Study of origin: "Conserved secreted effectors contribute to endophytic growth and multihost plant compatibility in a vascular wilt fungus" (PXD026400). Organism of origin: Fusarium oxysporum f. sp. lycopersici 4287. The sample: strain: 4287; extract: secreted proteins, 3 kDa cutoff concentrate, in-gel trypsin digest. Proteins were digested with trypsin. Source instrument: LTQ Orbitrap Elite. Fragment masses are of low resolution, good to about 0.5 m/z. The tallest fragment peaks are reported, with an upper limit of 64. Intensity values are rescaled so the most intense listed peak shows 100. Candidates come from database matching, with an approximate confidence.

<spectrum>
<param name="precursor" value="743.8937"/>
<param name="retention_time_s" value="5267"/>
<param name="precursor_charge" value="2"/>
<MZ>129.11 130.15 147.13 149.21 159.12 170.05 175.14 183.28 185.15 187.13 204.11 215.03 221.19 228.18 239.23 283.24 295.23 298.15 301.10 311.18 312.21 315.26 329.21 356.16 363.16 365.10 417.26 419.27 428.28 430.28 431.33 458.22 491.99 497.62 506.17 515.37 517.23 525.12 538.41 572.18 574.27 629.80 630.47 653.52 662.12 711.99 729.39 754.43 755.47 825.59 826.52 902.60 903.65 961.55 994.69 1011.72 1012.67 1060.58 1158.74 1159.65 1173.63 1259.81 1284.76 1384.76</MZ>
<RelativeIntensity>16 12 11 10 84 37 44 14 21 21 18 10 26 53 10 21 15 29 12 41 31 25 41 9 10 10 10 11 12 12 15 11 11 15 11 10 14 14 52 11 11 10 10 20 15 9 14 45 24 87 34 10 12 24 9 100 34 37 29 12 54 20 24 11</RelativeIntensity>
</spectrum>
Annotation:
- 1011.72: y8
- 825.59: y7
- 159.12: immonium W
- 228.18: b2
- 538.41: y4
- 754.43: y6
- 175.14: y1
- 311.18: b3-H2O
- 329.21: b3
- 1012.67: y8 isotope
- 826.52: y7 isotope
- 1158.74: y9
- 1284.76: a11
- 755.47: y6 isotope
- 653.52: y5
- 1259.81: y10
- 295.23: y2-NH3
- 1159.65: y9 isotope
- 458.22: b4-H2O
- 630.47: y10^2
Likeliest peptide: LNTFWATDLLHR [99%]
Modified residues: none | Elemental formula: C69H103N19O18 | Calculated mass: 1485.7728 Da | Share of listed intensity explained: 52% | Bonds covered: 8 of 11 | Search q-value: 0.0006 | Protein match: Putative peptidase domain-containing protein (FOXG_11712, A0A0J9WR72) | Taxon: Fusarium oxysporum | Residues whose order the peaks leave open: L1-N2, L9-H11